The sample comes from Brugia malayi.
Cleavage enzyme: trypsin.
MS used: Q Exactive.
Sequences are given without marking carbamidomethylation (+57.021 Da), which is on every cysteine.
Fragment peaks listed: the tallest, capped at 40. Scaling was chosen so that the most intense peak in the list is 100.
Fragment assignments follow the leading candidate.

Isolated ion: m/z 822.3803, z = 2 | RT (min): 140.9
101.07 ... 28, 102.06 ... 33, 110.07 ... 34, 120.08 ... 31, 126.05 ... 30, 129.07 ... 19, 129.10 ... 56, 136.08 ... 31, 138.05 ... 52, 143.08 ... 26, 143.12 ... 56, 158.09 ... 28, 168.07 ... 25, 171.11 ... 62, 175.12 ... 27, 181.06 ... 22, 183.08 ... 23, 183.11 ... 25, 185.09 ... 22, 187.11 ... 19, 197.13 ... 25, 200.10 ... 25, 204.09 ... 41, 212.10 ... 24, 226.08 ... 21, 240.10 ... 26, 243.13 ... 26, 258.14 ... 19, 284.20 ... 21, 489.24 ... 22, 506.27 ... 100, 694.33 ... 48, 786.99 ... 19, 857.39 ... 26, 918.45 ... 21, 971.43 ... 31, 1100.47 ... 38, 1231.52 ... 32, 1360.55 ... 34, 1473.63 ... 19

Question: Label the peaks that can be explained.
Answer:
mz,ion
102.06,E immonium
120.08,F immonium
136.08,Y immonium
143.12,a2
158.09,y1-NH3
171.11,b2
175.12,y1
243.13,int IE
284.20,b3
489.24,y4-NH3
506.27,y4
694.33,y6
857.39,y7
971.43,y8
1100.47,y9
1231.52,y10
1360.55,y11
1473.63,y12

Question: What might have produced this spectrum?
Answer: AVIEMENYGMPFSR
Estimated confidence: almost certain

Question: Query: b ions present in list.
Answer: b2 and b3.

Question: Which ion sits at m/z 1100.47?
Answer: That's y9 at m/z 1100.47, in other words the last 9 residues (ENYGMPFSR), charge 1+.